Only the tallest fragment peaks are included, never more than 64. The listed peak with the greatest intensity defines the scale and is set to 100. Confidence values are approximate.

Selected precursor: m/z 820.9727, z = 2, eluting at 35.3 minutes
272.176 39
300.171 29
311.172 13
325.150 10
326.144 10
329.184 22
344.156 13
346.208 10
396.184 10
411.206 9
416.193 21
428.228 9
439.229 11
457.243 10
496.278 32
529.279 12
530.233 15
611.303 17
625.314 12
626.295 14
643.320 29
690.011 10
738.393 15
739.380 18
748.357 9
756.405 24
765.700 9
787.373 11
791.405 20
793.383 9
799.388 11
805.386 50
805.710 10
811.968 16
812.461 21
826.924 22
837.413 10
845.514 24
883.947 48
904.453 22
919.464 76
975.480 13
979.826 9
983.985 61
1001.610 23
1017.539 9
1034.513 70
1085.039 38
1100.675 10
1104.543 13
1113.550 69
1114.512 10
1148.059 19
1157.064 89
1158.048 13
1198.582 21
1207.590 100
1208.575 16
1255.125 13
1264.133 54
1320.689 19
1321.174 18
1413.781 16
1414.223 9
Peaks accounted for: {"845.514": "y7", "1001.610": "y9", "1100.675": "y10", "325.150": "b4-NH3", "396.184": "b5-NH3", "811.968": "precursor-H2O(2+)", "812.461": "precursor-NH3(2+)"}
Sequence: QVGGAQVGVPILVEFK
Match confidence: 0.60
Neutral mass: 1639.931 Da

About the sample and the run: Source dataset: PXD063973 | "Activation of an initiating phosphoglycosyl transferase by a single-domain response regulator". Species of origin: Myxococcus xanthus DK 1622. The protease here was trypsin. MS2 spectra: HCD, acquired on Orbitrap Exploris 480.